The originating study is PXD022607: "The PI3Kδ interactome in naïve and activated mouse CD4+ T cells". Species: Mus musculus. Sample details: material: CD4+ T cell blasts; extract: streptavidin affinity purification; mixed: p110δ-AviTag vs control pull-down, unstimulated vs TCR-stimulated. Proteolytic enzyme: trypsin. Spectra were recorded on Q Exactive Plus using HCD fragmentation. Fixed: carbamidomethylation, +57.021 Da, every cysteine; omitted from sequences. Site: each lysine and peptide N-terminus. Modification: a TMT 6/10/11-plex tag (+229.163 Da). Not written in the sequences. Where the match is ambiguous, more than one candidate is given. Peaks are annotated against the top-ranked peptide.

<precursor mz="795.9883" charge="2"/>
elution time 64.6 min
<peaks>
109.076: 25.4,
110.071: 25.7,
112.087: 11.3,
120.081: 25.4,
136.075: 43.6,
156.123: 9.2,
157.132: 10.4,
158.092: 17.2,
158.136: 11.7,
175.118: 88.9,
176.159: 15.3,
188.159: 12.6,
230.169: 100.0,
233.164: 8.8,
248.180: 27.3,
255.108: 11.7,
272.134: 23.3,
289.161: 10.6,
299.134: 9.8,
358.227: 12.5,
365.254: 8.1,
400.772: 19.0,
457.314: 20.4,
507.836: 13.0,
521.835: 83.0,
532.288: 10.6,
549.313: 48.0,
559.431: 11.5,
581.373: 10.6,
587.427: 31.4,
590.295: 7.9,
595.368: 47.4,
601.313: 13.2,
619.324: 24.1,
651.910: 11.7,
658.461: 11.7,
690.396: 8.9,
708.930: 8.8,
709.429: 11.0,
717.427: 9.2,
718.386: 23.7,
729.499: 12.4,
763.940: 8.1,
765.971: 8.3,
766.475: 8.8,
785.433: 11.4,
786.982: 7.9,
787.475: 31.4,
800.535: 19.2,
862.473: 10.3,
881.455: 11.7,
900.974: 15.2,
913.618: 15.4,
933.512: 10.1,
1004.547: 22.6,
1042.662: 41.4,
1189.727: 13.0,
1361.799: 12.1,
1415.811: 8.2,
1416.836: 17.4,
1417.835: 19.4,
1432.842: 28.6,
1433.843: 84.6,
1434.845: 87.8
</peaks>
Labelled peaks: {"y1": 175.118, "y2": 289.161, "y4": 549.313, "y7": 862.473, "y8": 933.512, "y9": 1004.547, "b1": 587.427, "b2": 658.461, "b3": 729.499, "b4": 800.535, "b5": 913.618, "b5 2+": 457.314, "b6": 1042.662, "b6 2+": 521.835, "b7": 1189.727, "b7 2+": 595.368, "b8 2+": 651.910, "b9 2+": 708.930, "y1-NH3": 158.092, "y2-NH3": 272.134, "y4-NH3": 532.288, "a1": 559.431, "prec-H2O 2+": 786.982, "prec-NH3 2+": 787.475, "immonium R-NH3": 112.087, "immonium F": 120.081, "whole tag": 230.169, "b9 2+ isotope": 709.429}
Peptide call: KAAALEFLNR
Probability: 99%
Formula: C67[13C]8H125N17[15N]2O18; Intensity explained: 53%; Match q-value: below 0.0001; From protein: Stress-induced-phosphoprotein 1 (Stip1, Q60864); Order not shown by the fragments: none